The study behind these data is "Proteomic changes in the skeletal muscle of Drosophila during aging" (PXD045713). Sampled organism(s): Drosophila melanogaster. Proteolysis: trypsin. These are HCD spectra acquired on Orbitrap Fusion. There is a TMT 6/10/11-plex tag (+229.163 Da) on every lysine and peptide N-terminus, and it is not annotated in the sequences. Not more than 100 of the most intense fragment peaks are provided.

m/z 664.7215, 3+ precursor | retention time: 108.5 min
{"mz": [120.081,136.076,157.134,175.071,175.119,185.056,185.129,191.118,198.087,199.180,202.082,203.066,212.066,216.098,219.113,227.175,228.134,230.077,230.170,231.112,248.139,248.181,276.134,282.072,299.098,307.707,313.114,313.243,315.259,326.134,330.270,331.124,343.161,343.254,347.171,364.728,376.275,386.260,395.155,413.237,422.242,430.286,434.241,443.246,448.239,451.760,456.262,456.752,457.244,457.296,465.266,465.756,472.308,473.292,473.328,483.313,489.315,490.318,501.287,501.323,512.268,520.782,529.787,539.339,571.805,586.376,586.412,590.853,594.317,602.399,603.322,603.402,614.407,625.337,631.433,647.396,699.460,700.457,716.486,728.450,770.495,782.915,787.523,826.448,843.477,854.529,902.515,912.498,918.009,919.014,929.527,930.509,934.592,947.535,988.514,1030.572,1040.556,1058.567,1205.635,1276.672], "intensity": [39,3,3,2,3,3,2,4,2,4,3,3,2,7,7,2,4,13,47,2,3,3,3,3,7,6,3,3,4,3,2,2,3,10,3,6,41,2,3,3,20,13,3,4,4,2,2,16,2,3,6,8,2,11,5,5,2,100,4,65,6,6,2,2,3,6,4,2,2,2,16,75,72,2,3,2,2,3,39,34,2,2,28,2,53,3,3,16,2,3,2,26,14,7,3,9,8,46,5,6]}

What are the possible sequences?
LSALNDSQFALLNK (very strong)

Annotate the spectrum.
120.08 imm F, 157.13 int(AL-CO), 175.07 int(DS-CO), 185.06 int(DS-H2O), 185.13 int(AL), 191.12 int(FA-CO), 198.09 int(SQ-H2O), 199.18 int(LL-CO), 202.08 int(ND-CO), 203.07 int(DS), 216.10 int(SQ), 219.11 int(FA), 227.18 int(LL), 228.13 int(LN), 230.08 int(ND), 230.17 whole tag, 248.14 int(QF-CO), 276.13 int(QF), 313.11 int(DSQ-H2O), 315.26 a1, 331.12 int(DSQ), 343.16 int(LND), 343.25 b1, 347.17 int(QFA), 376.28 y1, 430.29 b2, 472.31 y2-H2O, 473.29 y2-NH3, 473.33 a3, 483.31 b3-H2O, 490.32 y2, 501.32 b3, 586.38 y3-NH3, 586.41 a4, 603.40 y3, 614.41 b4, 699.46 y4-NH3, 700.46 a5, 716.49 y4, 728.45 b5, 770.50 y5-NH3, 787.52 y5, 826.45 b6-NH3, 843.48 b6, 902.52 a7, 912.50 b7-H2O, 930.51 b7, 934.59 y6, 1030.57 a8, 1040.56 b8-H2O, 1058.57 b8, 1205.64 b9, 1276.67 b10

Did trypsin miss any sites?
Missed cleavages: none.